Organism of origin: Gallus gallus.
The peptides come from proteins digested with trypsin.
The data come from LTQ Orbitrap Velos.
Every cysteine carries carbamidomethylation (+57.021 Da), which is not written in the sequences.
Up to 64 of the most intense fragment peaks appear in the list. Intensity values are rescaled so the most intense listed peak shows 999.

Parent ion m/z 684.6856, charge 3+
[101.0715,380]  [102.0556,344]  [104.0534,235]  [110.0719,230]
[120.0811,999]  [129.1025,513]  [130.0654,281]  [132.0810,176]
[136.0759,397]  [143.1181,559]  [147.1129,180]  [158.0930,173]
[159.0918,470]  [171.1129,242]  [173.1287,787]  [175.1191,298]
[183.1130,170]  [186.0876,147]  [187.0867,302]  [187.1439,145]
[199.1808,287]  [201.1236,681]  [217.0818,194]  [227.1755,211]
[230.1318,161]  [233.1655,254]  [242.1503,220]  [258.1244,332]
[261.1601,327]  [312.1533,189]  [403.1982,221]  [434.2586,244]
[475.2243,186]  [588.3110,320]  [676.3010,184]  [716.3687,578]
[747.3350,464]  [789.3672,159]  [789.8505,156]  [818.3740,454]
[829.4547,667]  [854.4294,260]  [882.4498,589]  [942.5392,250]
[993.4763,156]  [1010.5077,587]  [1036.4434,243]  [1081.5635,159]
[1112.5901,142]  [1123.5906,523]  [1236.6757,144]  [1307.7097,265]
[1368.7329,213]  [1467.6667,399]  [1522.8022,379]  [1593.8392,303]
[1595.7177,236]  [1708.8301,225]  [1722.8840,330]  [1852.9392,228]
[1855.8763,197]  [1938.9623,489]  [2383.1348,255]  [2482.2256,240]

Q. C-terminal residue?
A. Lysine, K.

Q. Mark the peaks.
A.
147.1129  y1
434.2586  y3
882.4498  y7
1010.5077  y8
1123.5906  y9
1236.6757  y10
1307.7097  y11
1522.8022  y13
1593.8392  y14
1722.8840  y15
1938.9623  y17
201.1236  b2
129.1025  y1-H2O
993.4763  y8-NH3
183.1130  b2-H2O
312.1533  b3-H2O
173.1287  a2
101.0715  imm(Q)
102.0556  imm(E)
104.0534  imm(M)
136.0759  imm(Y)

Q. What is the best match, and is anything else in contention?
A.
1. LSEEASQALIQAYVDMRK, 0.99

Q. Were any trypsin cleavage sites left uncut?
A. 1 missed, following R17.

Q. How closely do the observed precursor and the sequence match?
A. The calculated value is m/z 684.6859, and the resulting error is -0.4 ppm.

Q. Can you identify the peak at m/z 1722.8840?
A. m/z: 1722.8840 | Ion: y15 | Description: the last 15 residues (EASQALIQAYVDMRK), charge 1+